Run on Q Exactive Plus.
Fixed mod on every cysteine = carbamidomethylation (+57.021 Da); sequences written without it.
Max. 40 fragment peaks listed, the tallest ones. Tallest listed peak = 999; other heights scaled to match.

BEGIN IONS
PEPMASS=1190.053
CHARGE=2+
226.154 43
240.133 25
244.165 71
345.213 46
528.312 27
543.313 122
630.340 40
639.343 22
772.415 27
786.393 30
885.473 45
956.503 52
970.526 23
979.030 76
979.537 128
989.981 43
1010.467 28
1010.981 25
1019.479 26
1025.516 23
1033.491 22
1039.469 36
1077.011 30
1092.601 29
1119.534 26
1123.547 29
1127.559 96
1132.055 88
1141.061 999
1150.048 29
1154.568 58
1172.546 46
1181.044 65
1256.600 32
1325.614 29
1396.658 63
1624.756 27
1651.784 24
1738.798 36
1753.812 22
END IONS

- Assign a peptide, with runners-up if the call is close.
  KSSPKEEVAS[Phospho]EPEEAASPTTPK
Estimated confidence: firm

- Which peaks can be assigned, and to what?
  226.15 -> y2-H2O | 244.17 -> y2 | 345.21 -> y3 | 528.31 -> b5 | 543.31 -> y5 | 630.34 -> y6 | 639.34 -> b6-H2O | 772.42 -> y8 | 786.39 -> b7 | 885.47 -> b8 | 956.50 -> b9 | 989.98 -> y19-H3PO4(2+) | 1019.48 -> b20-H3PO4(2+) | 1025.52 -> b10-H3PO4 | 1033.49 -> y20-H3PO4(2+) | 1077.01 -> y21-H3PO4(2+) | 1127.56 -> y11 | 1141.06 -> precursor-H3PO4(2+) | 1154.57 -> b11-H3PO4 | 1181.04 -> precursor-H2O(2+) | 1256.60 -> y12 | 1325.61 -> y13-H3PO4 | 1396.66 -> y14-H3PO4 | 1624.76 -> y16-H3PO4 | 1651.78 -> b16-H3PO4 | 1738.80 -> b17-H3PO4 | 1753.81 -> y17-H3PO4

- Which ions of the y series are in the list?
  y2, y3, y5, y6, y8, y11 and y12.